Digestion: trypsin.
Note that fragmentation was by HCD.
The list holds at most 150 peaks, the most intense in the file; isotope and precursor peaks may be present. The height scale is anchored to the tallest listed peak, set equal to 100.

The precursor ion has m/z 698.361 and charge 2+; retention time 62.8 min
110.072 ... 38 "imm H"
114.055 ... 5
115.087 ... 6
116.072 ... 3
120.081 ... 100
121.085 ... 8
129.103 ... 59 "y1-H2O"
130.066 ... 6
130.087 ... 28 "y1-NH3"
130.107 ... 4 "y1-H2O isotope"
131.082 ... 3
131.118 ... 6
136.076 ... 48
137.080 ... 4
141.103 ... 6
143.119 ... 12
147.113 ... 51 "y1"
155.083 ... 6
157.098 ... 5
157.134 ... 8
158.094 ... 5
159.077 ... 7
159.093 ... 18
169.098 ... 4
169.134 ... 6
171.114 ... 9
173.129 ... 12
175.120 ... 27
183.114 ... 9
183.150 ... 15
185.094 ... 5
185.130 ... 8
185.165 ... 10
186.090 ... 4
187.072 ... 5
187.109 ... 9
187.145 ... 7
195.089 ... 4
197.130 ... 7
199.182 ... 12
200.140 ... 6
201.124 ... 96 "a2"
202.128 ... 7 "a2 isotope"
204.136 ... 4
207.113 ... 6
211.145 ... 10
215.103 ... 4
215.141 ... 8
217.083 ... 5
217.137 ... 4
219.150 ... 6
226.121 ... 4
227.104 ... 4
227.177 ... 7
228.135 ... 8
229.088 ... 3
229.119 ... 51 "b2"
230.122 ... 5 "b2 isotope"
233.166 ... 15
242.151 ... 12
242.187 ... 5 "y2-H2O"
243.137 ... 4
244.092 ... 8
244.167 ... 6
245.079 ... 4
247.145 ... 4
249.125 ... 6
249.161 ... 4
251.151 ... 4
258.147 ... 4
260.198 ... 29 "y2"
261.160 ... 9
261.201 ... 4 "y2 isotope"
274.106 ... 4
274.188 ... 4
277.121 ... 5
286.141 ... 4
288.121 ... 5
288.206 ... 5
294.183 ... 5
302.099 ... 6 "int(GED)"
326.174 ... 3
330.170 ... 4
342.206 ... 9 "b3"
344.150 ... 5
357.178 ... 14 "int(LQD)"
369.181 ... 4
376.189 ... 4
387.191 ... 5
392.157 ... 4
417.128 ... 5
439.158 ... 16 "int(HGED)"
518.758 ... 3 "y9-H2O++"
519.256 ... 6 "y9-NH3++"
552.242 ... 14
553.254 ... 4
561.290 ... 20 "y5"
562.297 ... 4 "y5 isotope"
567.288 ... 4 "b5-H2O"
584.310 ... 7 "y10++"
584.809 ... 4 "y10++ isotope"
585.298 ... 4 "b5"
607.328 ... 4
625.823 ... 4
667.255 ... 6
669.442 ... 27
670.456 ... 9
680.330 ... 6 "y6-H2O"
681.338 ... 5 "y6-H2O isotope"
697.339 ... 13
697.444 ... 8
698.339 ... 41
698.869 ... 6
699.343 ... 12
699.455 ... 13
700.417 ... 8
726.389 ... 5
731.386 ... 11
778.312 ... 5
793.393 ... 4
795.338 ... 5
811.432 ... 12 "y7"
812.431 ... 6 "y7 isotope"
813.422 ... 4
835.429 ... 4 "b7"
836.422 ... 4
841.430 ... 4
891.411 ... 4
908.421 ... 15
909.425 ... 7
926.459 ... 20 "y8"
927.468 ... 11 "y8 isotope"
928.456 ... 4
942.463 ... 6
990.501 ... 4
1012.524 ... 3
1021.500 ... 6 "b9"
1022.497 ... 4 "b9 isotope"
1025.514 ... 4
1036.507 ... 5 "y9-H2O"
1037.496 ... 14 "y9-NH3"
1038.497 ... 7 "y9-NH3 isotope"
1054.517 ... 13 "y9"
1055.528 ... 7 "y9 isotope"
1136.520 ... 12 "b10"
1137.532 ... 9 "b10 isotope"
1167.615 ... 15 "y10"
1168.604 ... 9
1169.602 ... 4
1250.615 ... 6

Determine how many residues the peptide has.
12 residues long.

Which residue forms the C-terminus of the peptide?
Lysine [K].

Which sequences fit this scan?
DILQDLHGEDLK
Confidence: secure, 99%

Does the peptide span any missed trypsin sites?
The peptide contains none.

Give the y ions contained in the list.
y1, y2, y5, y7, y8, y9 and y10.

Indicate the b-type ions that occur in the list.
b2, b3, b5, b7, b9 and b10.

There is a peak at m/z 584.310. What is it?
The identity of the m/z 584.310 peak is y10++: the last 10 residues (LQDLHGEDLK), charge 2+.